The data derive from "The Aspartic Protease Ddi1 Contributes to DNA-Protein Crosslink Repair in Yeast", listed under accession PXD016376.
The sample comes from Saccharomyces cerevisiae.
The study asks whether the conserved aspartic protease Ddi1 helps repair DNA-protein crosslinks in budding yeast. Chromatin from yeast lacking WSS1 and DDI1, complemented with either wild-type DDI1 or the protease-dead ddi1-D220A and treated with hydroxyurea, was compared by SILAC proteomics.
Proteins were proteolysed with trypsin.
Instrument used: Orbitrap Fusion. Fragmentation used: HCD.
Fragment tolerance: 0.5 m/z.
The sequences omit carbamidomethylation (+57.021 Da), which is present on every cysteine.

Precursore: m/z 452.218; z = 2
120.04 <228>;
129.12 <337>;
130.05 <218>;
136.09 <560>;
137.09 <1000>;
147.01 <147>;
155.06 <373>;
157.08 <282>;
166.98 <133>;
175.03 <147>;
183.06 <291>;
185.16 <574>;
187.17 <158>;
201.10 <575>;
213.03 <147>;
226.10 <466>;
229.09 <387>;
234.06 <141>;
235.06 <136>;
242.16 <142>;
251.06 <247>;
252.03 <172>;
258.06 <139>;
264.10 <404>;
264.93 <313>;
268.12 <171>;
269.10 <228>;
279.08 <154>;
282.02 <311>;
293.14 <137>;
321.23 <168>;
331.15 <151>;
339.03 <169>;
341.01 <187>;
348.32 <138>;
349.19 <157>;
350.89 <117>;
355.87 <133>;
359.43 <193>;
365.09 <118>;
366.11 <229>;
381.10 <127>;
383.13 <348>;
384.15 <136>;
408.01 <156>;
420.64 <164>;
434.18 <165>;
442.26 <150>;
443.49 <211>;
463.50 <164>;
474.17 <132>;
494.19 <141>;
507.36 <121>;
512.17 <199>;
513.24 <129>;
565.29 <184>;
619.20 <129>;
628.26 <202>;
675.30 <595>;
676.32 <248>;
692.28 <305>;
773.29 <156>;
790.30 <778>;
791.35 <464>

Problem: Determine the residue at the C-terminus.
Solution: Lysine, symbol K.

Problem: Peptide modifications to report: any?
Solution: Yes, this peptide has a heavy SILAC label on K7.

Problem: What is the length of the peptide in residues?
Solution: The peptide is 7 residues long.

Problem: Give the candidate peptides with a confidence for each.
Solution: IDYENNK(+8.01) [0.99]

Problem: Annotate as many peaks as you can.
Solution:
136.09: imm Y
137.09: y(1)-H2O
155.06: y(1)
201.10: a(2)
229.09: b(2)
269.10: y(2)
366.11: y(3)-NH3
383.13: y(3)
494.19: y(4)-H2O
512.17: y(4)
675.30: y(5)
676.32: y(5) isotope
773.29: y(6)-NH3
790.30: y(6)
791.35: y(6) isotope